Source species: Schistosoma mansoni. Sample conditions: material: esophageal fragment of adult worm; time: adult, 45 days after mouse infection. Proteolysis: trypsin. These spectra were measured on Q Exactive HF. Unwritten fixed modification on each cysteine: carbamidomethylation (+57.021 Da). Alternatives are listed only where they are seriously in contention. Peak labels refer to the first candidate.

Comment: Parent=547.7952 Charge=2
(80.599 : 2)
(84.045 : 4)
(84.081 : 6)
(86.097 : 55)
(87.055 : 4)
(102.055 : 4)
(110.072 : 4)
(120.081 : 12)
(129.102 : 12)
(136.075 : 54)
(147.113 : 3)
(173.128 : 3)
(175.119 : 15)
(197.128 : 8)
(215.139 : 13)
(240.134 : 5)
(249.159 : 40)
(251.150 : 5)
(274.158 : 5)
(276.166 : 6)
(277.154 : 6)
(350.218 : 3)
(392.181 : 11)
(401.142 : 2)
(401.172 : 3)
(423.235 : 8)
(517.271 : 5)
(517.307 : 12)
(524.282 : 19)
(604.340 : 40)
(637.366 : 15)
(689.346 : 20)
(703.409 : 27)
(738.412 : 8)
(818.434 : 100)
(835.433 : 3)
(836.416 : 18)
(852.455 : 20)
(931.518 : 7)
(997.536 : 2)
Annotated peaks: y1 +R (175.12), y2 +T (276.17), y5 +GAL (517.31), y6 +S (604.34), y7 +V (703.41), y8 +D (818.43), y9 +I (931.52), b2 +YI (277.15), b3 +D (392.18), a2 (249.16), int. LT-H2O (197.13), int. LT (215.14), imm(L/I) (86.10), imm(Y) (136.08)
Potential peptides: {"YIDVSGALTR": 0.99}
Theoretical neutral mass: 1093.5768 Da
Error: -0.8 ppm
Bonds covered: 7 of 9
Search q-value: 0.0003
Order not fixed by the main ion series: G6-L8